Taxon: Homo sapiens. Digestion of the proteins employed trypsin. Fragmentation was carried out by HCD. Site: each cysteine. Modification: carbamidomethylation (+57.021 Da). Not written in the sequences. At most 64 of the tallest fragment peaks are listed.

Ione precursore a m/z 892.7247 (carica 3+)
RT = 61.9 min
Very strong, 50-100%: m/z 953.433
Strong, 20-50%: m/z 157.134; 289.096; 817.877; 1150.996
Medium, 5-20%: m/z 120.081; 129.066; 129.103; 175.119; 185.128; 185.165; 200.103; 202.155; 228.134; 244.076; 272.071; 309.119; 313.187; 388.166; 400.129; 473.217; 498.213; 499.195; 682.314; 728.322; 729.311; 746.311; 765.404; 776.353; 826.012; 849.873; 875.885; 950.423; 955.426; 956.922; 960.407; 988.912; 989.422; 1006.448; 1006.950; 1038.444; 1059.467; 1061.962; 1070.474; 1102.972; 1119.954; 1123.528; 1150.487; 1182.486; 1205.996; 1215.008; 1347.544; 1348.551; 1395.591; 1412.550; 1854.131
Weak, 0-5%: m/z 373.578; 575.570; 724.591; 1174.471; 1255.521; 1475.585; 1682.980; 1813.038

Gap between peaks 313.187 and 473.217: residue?
Subtraction gives 160.030, which matches the residue mass of cysteine (C) with carbamidomethylation (160.031).

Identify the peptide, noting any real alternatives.
  LAQCQVYDM(+15.99)RPETDPQSMFGMR (confidence 99%)

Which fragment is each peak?
  120.081 imm. F
  157.134 a2
  175.119 y1
  185.128 b2
  313.187 b3
  388.166 internal-CQV
  473.217 b4
  728.322 y6
  776.353 y13 2+
  817.877 y14-CH4SO 2+
  849.873 y14 2+
  953.433 y8
  956.922 y16-CH4SO 2+
  988.912 y16 2+
  989.422 y16 2+ isotope
  1006.448 y17-CH4SO 2+
  1038.444 y17 2+
  1182.486 y19 2+
  1395.591 y12

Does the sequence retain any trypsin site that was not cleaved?
No.

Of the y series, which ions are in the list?
y1, y6, y8, y12, y13, y14, y16, y17 and y19.

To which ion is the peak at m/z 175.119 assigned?
The ion at m/z 175.119 is y1, corresponding to the last residue (R), charge 1+.